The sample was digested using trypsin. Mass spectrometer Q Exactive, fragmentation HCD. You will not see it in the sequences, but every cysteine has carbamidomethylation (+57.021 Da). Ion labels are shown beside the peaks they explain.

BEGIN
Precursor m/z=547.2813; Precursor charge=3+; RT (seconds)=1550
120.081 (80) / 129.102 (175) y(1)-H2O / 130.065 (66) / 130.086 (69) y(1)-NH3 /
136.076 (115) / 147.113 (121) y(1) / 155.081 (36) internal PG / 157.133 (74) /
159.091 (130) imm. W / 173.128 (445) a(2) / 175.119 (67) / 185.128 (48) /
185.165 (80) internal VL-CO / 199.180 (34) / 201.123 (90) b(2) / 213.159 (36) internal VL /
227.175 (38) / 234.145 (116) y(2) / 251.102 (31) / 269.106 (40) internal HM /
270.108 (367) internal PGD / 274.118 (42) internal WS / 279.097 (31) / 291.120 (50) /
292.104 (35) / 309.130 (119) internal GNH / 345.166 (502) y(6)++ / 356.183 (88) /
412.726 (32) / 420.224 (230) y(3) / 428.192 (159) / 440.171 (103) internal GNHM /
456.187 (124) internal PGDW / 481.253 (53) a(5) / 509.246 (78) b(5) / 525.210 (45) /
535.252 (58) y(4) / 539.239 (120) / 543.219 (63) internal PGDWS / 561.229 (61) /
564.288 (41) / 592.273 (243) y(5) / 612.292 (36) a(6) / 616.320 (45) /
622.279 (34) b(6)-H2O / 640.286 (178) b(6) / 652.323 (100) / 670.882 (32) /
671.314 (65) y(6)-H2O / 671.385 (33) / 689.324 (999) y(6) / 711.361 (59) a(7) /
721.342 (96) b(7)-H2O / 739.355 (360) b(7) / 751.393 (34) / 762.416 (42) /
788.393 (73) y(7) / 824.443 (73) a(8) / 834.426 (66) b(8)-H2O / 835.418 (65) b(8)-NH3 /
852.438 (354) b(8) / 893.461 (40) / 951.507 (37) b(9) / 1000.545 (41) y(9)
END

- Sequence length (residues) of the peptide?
  Peptide length = 15 residues.

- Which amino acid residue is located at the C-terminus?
  Lysine, symbol K.

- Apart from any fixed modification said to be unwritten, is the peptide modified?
  No, there is none to report.

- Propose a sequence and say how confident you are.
  SIGNHMVLVPGDWSK
How sure: confident, 99%
Competing matches: nothing close